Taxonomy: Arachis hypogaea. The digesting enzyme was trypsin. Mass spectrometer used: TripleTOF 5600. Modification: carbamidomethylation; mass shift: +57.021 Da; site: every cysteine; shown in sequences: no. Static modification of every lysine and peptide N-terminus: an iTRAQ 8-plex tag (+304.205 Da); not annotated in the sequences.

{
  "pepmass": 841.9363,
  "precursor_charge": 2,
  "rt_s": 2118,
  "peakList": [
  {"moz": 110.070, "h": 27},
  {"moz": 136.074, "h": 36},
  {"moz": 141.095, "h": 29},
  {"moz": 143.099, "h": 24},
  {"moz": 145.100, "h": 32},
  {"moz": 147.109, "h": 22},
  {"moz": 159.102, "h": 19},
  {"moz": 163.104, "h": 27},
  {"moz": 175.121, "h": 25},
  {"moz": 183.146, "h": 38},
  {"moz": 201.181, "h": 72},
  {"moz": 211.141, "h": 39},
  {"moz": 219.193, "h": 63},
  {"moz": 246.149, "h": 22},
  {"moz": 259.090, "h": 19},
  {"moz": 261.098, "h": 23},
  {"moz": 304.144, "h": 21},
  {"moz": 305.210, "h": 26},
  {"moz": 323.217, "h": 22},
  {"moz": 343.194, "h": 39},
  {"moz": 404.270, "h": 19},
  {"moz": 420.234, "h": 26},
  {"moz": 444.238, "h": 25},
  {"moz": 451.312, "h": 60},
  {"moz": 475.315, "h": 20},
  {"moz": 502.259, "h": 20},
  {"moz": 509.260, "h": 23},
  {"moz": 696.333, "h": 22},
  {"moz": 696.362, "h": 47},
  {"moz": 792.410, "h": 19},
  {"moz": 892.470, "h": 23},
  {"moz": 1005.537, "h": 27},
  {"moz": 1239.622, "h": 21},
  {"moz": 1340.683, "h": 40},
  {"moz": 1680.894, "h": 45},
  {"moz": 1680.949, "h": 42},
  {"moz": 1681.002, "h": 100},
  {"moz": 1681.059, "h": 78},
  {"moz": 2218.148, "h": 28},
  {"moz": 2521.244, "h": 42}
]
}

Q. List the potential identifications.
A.
#1 DFEPVLSM[Oxidation]TPLN: confident, 99%

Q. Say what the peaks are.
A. 696.362: b3, 1340.683: b9, 343.194: y3, 1005.537: b6, 420.234: b1, 305.210: tag ion, 444.238: y4, 892.470: b5, 246.149: y2, 1239.622: b8